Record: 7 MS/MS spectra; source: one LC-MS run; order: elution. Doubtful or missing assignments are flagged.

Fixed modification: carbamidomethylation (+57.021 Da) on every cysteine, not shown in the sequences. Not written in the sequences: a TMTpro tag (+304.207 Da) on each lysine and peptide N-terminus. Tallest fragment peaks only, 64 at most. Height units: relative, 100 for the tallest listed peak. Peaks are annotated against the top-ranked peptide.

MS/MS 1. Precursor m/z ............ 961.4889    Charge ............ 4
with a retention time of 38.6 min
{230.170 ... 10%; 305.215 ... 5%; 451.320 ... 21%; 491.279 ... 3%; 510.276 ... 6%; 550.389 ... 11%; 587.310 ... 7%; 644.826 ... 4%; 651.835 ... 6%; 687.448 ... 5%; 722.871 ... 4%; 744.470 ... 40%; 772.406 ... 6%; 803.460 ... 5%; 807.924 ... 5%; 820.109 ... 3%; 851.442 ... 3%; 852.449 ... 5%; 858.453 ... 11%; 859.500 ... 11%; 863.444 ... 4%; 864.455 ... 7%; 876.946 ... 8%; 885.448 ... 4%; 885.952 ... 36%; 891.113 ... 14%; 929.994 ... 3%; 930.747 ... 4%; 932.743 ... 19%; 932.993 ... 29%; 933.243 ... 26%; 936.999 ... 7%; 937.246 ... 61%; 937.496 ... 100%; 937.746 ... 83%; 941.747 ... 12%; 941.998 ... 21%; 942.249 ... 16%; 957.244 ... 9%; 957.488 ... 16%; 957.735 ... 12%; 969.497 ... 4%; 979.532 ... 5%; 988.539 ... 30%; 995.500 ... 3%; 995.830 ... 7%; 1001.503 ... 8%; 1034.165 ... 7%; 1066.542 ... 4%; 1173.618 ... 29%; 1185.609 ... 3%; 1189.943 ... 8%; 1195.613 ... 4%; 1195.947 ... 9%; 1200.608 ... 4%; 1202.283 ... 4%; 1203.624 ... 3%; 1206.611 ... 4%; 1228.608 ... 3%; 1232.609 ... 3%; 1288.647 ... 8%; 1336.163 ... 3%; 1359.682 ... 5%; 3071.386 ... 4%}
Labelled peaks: 451.32 = y1 +K; 550.39 = y2 +V; 687.45 = y3 +H; 744.47 = y4 +G; 859.50 = y5 +N[Deamidated]; 988.54 = y6 +E; 491.28 = b2 +GE; 863.44 = b6; 510.28 = b7 2+ +R; 1173.62 = b9 +PG; 587.31 = b9 2+; 651.84 = b10 2+ +E; 722.87 = b12 2+ +AA; 772.41 = b13 2+ +V; 807.92 = b14 2+ +A; 851.44 = b15 2+ +S; 995.50 = b24 3+; 885.95 = b16-H2O 2+; 937.00 = precursor-H3PO4 4+; 957.24 = precursor-NH3 4+; 305.22 = whole tag; 957.49 = precursor-NH3 4+ iso1; 957.74 = precursor-NH3 4+ iso2; 995.83 = b24 3+ iso1
Rank 1: GEATAERPGEAAVASSPS[Phospho]KANGQEN[Deamidated]GHVK [0.90]

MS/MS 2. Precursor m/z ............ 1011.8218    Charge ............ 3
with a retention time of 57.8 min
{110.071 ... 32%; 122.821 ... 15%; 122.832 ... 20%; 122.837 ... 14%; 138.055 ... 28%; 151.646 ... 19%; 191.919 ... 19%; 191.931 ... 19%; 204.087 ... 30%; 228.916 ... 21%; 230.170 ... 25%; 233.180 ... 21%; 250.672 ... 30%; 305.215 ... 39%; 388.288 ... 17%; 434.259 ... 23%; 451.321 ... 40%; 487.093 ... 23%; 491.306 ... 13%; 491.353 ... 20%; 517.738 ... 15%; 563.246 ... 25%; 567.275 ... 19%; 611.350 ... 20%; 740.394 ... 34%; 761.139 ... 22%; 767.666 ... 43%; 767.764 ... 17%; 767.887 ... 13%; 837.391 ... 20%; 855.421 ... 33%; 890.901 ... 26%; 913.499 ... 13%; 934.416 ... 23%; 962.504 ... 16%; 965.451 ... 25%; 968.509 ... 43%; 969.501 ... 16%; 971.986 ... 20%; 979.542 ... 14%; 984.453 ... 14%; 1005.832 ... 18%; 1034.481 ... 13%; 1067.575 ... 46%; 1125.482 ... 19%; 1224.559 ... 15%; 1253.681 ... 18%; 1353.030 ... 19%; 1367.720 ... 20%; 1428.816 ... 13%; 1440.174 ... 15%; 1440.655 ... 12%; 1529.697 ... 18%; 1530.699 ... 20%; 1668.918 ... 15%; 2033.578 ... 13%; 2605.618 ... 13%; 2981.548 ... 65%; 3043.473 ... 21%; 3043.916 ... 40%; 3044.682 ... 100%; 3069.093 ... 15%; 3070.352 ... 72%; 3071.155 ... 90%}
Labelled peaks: 451.32 = y1 +K; 611.35 = y2 +C; 740.39 = y3 +E; 855.42 = y4 +D; 968.51 = y5 +I; 1067.58 = y6 +V; 1253.68 = y8 +SV; 1367.72 = y9 +N; 434.26 = b1 +E; 837.39 = b5; 965.45 = b6 +Q; 1125.48 = b7 +C; 1224.56 = b8 +V; 1529.70 = b11 +YAA; 890.90 = b13 2+ +HN; 934.42 = b14 2+ +S; 1440.66 = b10-H2O; 110.07 = imm H; 305.22 = whole tag; 1530.70 = b11 iso1
Rank 1: ESNSN[Deamidated]QCVYAAHNSVVIDECK [0.70] or ESN[Deamidated]SNQCVYAAHNSVVIDECK [0.25]
The peaks do not settle the modification site.

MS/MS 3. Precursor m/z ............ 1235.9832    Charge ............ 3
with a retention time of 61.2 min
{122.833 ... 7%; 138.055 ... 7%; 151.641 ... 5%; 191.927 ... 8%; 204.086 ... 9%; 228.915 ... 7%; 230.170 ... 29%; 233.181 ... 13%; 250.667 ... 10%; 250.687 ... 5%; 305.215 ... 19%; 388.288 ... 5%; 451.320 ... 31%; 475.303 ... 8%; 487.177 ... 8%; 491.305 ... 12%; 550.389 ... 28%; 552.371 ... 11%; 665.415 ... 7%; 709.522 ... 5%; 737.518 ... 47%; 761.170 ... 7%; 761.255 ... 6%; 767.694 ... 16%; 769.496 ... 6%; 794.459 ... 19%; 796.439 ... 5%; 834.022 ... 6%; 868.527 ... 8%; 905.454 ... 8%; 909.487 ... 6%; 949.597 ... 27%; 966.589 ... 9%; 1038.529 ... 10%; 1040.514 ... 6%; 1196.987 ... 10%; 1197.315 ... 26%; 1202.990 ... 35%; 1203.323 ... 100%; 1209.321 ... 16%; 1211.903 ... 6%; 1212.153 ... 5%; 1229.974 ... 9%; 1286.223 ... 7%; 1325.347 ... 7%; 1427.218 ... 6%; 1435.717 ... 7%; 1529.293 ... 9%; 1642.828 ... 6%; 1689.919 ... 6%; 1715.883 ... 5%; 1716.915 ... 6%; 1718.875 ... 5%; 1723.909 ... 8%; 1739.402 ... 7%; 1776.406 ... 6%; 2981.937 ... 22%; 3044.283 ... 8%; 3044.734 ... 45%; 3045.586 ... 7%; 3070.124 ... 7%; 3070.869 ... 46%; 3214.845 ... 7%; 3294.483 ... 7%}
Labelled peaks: 451.32 = y1 +K; 550.39 = y2 +V; 665.42 = y3 +D; 794.46 = y4 +E; 909.49 = y5 +D; 1038.53 = y6 +E; 737.52 = b1 +K; 949.60 = b3 +PD; 475.30 = b3 2+; 769.50 = b6 2+ +GVK; 834.02 = b7 2+ +E; 1435.72 = y21-H3PO4 2+; 868.53 = b8-H3PO4 2+; 1529.29 = b20-H3PO4 2+; 709.52 = a1; 1202.99 = precursor-H3PO4 3+; 1229.97 = precursor-NH3 3+; 305.22 = whole tag; 1203.32 = precursor-H3PO4 3+ iso1
Rank 1: KPDGVKES[Phospho]TESSNTTIEDEDVK isolated at M+1 [0.75] or KPDGVKESTES[Phospho]SNTTIEDEDVK isolated at M+1 [0.05] or KPDGVKESTESS[Phospho]NTTIEDEDVK isolated at M+1 [0.05]
The peaks do not settle the modification site.

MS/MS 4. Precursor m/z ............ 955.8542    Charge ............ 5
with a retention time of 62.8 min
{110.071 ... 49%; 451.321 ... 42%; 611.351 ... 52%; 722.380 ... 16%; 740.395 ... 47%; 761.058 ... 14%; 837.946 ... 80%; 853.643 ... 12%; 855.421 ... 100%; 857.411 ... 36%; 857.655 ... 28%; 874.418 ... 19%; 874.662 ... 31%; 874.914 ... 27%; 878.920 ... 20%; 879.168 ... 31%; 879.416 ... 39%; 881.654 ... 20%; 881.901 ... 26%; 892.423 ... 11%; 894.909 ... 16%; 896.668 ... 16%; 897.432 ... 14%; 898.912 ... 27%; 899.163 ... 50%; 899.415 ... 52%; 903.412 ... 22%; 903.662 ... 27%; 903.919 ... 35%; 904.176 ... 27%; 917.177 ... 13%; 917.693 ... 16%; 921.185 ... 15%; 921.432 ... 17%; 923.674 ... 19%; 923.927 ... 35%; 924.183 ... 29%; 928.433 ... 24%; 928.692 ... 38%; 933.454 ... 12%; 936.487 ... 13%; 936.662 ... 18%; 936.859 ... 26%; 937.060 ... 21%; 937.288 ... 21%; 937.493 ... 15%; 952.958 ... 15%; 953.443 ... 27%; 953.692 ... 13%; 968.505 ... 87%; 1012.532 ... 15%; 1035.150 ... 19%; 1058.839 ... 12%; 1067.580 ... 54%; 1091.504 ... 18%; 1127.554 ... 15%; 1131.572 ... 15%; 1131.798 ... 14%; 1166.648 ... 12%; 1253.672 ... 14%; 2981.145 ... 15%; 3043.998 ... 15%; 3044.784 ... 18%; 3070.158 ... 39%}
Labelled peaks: 451.32 = y1 +K; 611.35 = y2 +C; 740.40 = y3 +E; 855.42 = y4 +D; 968.51 = y5 +I; 1067.58 = y6 +V; 1166.65 = y7 +V; 1253.67 = y8 +S; 1012.53 = b6; 1127.55 = b7 +D; 837.95 = b9 2+ +KN[Deamidated]; 722.38 = y3-H2O; 110.07 = imm H
Rank 1: TQSIYDDKN[Deamidated]HRES[Phospho]NSNQCVYAAHNSVVIDECK [0.70]

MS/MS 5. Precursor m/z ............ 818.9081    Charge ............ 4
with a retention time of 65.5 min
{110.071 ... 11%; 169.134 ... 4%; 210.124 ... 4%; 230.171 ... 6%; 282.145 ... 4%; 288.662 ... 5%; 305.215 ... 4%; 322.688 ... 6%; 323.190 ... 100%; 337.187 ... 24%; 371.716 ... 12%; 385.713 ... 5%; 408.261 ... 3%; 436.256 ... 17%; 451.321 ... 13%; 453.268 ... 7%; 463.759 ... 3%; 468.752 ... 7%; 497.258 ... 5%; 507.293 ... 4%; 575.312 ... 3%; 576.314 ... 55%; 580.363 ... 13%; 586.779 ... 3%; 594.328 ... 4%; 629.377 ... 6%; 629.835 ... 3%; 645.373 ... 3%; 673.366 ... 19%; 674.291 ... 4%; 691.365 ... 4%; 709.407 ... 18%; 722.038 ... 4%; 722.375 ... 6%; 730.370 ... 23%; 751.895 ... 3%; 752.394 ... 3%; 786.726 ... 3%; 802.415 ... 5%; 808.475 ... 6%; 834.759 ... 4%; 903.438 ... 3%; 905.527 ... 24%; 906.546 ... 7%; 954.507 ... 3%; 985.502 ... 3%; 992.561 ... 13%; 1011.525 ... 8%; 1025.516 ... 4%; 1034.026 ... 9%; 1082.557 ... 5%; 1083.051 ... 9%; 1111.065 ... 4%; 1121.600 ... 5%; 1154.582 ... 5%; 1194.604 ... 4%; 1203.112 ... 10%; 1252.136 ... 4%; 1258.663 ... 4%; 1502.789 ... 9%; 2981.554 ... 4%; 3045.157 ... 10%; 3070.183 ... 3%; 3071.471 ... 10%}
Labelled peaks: 451.32 = y1 +K; 580.36 = y2 +E; 709.41 = y3 +E; 808.48 = y4 +V; 905.53 = y5 +P; 453.27 = y5 2+; 992.56 = y6 +S; 1121.60 = y7 +Q[Deamidated]; 1258.66 = y8 +H; 629.84 = y8 2+; 1502.79 = y10 +PF; 751.90 = y10 2+; 436.26 = b1 +M; 507.29 = b2 +A; 594.33 = b3 +S; 576.31 = b3-H2O; 673.37 = b4-H2O; 954.51 = b7-H2O; 1011.53 = b8-H2O; 408.26 = a1; 282.15 = int SPP; 110.07 = imm H; 305.22 = whole tag; 752.39 = y10 2+ iso1
Rank 1: MASPPPSGPPSAAHT[Phospho]PFHQ[Deamidated]SPVEEK [0.90]

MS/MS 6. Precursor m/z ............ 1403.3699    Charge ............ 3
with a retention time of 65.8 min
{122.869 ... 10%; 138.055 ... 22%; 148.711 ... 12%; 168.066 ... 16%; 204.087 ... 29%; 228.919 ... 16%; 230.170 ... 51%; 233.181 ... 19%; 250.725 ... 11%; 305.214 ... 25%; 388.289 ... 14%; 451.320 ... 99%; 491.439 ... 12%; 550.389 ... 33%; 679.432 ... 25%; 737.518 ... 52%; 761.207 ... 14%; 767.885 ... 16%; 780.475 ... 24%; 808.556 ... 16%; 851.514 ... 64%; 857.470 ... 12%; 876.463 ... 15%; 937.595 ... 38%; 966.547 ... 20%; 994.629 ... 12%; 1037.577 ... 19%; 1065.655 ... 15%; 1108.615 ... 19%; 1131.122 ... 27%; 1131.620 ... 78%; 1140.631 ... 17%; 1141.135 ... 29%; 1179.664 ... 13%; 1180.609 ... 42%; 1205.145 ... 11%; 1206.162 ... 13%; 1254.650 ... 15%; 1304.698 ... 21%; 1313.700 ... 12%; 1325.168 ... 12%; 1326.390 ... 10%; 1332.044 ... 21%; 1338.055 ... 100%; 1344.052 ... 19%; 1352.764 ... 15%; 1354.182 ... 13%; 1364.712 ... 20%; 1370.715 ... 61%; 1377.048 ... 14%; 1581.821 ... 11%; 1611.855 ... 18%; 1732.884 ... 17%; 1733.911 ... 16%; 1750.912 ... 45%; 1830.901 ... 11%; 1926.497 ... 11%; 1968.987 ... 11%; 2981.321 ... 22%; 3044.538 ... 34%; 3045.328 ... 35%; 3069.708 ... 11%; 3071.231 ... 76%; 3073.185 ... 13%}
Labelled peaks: 451.32 = y1 +K; 550.39 = y2 +V; 679.43 = y3 +E; 780.48 = y4 +T; 851.51 = y5 +A; 966.55 = y6 +D; 1037.58 = y7 +A; 1108.62 = y8 +A; 1179.66 = y9 +A; 737.52 = b1 +K; 808.56 = b2 +A; 937.60 = b3 +E; 994.63 = b4 +G; 1065.66 = b5 +A; 1352.76 = b8 +GTE; 1131.12 = y16-H3PO4 2+; 1750.91 = b12-H3PO4; 1830.90 = b12-H2O; 1140.63 = b14-H3PO4 2+; 1180.61 = b14-H2O 2+; 1205.15 = b15-H3PO4 2+; 305.21 = whole tag; 1131.62 = y16-H3PO4 2+ iso1; 1141.14 = b14-H3PO4 2+ iso1
Rank 1: KAEGAGTEEEGT[Phospho]PKES[Phospho]EPQAAADATEVK isolated at M+1 [0.65] or KAEGAGTEEEGT[Phospho]PKES[Phospho]EPQ[Deamidated]AAADATEVK [0.35]
Either deamidation, or the instrument picked a heavier isotope.

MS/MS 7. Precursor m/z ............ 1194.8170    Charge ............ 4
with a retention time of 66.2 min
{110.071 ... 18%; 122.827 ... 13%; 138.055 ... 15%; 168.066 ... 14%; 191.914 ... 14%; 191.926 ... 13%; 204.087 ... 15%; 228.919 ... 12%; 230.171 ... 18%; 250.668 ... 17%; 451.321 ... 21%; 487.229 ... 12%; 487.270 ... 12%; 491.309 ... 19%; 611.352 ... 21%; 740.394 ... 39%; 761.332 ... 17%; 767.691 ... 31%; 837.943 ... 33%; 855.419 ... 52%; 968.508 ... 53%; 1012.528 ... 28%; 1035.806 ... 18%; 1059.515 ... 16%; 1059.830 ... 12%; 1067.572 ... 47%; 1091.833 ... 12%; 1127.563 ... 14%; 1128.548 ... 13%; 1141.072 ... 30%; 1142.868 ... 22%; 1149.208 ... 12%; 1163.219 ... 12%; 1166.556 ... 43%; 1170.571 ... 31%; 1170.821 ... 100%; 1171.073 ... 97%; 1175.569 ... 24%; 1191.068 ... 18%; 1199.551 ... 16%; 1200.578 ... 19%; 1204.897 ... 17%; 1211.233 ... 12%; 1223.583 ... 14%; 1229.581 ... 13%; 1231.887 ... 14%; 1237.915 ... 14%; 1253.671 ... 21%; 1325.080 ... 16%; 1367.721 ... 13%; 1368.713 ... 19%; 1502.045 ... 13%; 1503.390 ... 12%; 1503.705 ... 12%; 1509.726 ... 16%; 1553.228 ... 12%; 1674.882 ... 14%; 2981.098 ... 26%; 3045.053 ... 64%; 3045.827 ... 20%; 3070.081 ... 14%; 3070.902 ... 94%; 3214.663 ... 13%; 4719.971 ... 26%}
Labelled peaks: 451.32 = y1 +K; 611.35 = y2 +C; 740.39 = y3 +E; 855.42 = y4 +D; 968.51 = y5 +I; 1067.57 = y6 +V; 1253.67 = y8 +SV; 1367.72 = y9 +N; 1012.53 = b6; 1127.56 = b7 +D; 1674.88 = b9 +KN[Deamidated]; 837.94 = b9 2+; 1191.07 = y18-NH3 2+; 110.07 = imm H; 1368.71 = y9 iso1
Rank 1: TQSIYDDKN[Deamidated]HRES[Phospho]NSNQCVYAAHNSVVIDECK isolated at M+1 [0.85]

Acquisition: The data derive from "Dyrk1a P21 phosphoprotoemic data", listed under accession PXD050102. Sample organism: Mus musculus. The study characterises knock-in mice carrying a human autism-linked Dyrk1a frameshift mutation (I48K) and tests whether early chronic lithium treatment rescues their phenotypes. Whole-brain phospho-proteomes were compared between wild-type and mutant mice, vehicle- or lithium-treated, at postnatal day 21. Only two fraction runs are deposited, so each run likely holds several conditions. The sample: material: whole brain; time: postnatal day 21; extract: phosphopeptide immunoaffinity enrichment. Digestion of the proteins employed trypsin. The peptide ions were fragmented by HCD; the mass spectrometer was Orbitrap Fusion.